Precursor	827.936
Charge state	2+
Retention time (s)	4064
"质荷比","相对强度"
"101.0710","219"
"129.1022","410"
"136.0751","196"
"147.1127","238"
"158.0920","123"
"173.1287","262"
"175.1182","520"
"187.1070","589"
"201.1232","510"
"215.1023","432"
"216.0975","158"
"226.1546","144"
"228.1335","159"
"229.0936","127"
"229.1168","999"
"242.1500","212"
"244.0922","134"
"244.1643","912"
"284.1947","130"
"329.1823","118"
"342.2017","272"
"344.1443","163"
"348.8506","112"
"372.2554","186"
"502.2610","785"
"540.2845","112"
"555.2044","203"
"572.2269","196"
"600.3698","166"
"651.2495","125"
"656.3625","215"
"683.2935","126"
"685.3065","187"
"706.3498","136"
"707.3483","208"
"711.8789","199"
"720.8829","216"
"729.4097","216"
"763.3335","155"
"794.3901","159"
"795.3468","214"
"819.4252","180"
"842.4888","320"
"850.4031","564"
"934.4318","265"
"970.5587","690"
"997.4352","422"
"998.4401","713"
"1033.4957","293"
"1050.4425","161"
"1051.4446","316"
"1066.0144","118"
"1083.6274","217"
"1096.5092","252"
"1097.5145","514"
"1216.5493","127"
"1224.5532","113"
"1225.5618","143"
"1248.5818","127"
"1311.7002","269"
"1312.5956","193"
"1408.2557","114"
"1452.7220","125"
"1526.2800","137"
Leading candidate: DVENNIQLEDLKPK [99%]
Modified residues: none; Formula: C71H119N19O26; Calculated monoisotopic mass: 1653.8574 Da; Share of listed intensity explained: 40%; Bonds covered: 10 of 13; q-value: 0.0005; Residues whose order the peaks leave open: D1-V2, D10-L11
Identified fragments: 101.0710 [immonium Q], 129.1022 [y1-18], 147.1127 [y1], 187.1070 [a2], 215.1023 [b2], 226.1546 [y2-18], 244.1643 [y2], 344.1443 [b3], 372.2554 [y3], 555.2044 [b5-17], 572.2269 [b5], 600.3698 [y5], 656.3625 [y11^2+], 685.3065 [b6], 706.3498 [b12^2+], 711.8789 [y12-18^2+], 720.8829 [y12^2+], 729.4097 [y6], 795.3468 [b7-18], 819.4252 [precursor-17^2+], 842.4888 [y7], 970.5587 [y8], 1083.6274 [y9], 1311.7002 [y11]
Probably co-isolated: VELSQVM(+15.99)GSGFPTER [z=2] - 175.1182 [y1], 229.1168 [b2], 342.2017 [b3], 502.2610 [y4], 850.4031 [y8], 997.4352 [y9], 1096.5092 [y10], 1224.5532 [y11], 1248.5818 [b12]

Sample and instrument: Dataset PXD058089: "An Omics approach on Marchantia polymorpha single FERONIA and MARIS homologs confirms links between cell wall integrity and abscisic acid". The sample under study is from Marchantia polymorpha. Sample conditions: run type: fraction series; material: thallus with rhizoids; pooled conditions: Tak-1, Tak-2, Mpfer-1, Mpmri-1; extract: strong cation exchange fractionation; fraction: SCX fraction 5. Digestion protease: trypsin. Measured on Q Exactive Plus (HCD).